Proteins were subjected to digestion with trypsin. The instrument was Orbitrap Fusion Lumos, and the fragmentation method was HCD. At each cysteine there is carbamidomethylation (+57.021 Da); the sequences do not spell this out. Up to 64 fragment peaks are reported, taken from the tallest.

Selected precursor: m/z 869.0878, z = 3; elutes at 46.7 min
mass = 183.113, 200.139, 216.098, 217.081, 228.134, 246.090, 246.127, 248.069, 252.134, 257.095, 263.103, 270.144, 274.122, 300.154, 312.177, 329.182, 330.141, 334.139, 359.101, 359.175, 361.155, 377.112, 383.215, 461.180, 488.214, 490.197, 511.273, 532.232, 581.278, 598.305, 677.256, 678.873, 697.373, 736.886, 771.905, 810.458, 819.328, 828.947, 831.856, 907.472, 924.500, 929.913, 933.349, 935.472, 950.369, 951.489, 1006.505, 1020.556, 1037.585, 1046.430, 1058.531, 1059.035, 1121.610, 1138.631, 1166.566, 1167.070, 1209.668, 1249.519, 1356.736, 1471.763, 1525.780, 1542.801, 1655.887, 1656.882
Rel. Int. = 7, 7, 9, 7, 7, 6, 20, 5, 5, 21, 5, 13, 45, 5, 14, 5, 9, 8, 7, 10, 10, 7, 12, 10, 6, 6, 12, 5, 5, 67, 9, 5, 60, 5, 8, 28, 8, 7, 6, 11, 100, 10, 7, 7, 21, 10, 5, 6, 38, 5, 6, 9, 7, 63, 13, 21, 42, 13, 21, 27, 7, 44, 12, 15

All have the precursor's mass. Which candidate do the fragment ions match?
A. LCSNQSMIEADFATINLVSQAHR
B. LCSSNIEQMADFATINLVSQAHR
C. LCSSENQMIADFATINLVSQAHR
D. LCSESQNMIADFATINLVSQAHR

Pick D, LCSESQNMIADFATINLVSQAHR.

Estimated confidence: 0.99
What each peak is:
200.139  int(IN-CO)
216.098  int(SQ)
217.081  int(SE)
228.134  int(IN)
246.090  int(NM)
246.127  a2
248.069  int(CS)
263.103  int(DF)
274.122  b2
300.154  int(IAD)
312.177  y2
329.182  int(TIN)
330.141  int(SQN)
334.139  int(ADF)
359.101  int(CSE-H2O)
359.175  int(NMI)
361.155  b3
377.112  int(CSE)
383.215  y3
461.180  int(SQNM)
490.197  b4
511.273  y4
581.278  y5-NH3
598.305  y5
678.873  y12²⁺
697.373  y6
771.905  y14²⁺
810.458  y7
819.328  b7
907.472  y8-NH3
924.500  y8
933.349  b8-NH3
950.369  b8
1006.505  y18-NH3²⁺
1020.556  y9-NH3
1037.585  y9
1046.430  b9-NH3
1058.531  y19²⁺
1059.035  y19²⁺ iso1
1121.610  y10-NH3
1138.631  y10
1166.566  y21²⁺
1167.070  y21²⁺ iso1
1209.668  y11
1249.519  b11
1356.736  y12
1471.763  y13
1525.780  y14-NH3
1542.801  y14
1655.887  y15
1656.882  y15 iso1